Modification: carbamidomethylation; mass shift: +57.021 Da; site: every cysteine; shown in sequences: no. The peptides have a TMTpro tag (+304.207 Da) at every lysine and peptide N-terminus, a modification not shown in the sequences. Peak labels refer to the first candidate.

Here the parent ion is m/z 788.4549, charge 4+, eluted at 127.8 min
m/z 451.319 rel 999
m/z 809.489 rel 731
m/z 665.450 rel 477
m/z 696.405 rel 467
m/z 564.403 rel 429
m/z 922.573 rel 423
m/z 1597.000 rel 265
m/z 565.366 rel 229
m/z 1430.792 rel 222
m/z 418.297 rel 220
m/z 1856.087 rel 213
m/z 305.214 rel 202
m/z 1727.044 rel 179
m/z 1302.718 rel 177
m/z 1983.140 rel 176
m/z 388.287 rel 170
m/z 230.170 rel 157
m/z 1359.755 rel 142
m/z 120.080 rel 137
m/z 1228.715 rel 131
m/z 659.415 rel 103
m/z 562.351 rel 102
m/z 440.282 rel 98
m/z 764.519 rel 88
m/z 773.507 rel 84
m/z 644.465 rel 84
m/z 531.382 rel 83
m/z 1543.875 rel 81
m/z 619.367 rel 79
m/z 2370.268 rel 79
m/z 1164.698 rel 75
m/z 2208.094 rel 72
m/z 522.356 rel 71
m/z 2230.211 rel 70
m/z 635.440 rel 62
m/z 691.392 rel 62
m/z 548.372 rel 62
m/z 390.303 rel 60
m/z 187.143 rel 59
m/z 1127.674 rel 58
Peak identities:
| m/z | ion |
|---|---|
| 451.319 | y1 +K |
| 564.403 | y2 +L |
| 665.450 | y3 +T |
| 764.519 | y4 +V |
| 418.297 | b1 +L |
| 565.366 | b2 +F |
| 696.405 | b3 +M |
| 809.489 | b4 +L |
| 922.573 | b5 +L |
| 1164.698 | b7 +LE |
| 1597.000 | b8 +K |
| 1983.140 | b11 +EEQ |
| 2370.268 | b15-NH3 |
| 390.303 | a1 |
| 562.351 | internal EK |
| 691.392 | internal EKE |
| 120.080 | immonium F |
| 305.214 | tag ion |
First choice: LFMLLLEKEEQMDGTVTLK (98%)
Modifications: only the fixed ones | Elemental formula: C124[13C]21H243N25[15N]6O40S2 | Backbone bonds with an ion: 12 of 18 | Protein match: DNA damage-binding protein 1 (Ddb1, Q3U1J4) | Species: Mus musculus | Neutral mass: 3149.790 Da

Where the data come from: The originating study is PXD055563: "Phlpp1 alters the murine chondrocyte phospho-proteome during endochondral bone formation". The sample under study is from Mus musculus. Sample details: material: chondrocytes; extract: total protein (unenriched); fraction: 12. Cleaved with trypsin. Analysis was carried out on Orbitrap Fusion Lumos.